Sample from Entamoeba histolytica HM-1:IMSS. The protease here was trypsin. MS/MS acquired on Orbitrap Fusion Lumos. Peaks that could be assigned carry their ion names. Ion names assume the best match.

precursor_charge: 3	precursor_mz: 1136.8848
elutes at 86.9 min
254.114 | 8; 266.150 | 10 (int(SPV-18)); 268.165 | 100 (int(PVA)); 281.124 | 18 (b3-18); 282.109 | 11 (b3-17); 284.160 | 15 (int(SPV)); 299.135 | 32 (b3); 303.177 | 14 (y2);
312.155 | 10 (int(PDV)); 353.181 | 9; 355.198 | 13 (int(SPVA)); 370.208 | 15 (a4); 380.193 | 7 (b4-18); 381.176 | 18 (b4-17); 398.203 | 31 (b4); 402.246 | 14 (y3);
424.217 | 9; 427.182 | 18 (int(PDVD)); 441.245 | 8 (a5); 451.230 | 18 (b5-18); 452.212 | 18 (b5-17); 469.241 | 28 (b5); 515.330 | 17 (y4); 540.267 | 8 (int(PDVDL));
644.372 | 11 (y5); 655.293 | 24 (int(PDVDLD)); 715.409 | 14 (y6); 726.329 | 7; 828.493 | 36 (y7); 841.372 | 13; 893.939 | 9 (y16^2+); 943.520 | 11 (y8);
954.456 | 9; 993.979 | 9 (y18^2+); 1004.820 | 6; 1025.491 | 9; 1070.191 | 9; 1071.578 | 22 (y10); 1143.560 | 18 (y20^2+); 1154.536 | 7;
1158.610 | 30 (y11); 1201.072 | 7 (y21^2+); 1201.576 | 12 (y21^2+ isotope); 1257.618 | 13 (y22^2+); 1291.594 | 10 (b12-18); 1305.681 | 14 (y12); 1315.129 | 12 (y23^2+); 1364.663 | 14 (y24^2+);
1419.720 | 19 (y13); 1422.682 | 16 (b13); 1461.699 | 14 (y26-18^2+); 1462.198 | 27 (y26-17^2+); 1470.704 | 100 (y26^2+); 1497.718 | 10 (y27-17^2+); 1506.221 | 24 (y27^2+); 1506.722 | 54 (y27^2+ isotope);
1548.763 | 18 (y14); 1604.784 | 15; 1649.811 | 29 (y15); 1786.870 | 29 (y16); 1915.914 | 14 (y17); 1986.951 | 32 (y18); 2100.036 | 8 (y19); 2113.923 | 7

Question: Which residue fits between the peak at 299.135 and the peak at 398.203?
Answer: The gap comes to 99.068. The residue that fits is valine (V), residue mass 99.068.

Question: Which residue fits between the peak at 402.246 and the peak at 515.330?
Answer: Peak-to-peak difference 113.084; matches leucine or isoleucine (L/I), residue mass 113.084.

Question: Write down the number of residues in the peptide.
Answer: Peptide length = 31 residues.

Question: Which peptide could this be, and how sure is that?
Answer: NSPVAPDVDLDWIAEHTENFSGADLAEIVQR
How sure: 99%

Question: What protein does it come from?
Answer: Cdc48-like protein, putative (EHI_176970, C4LY22), residues 662 to 692.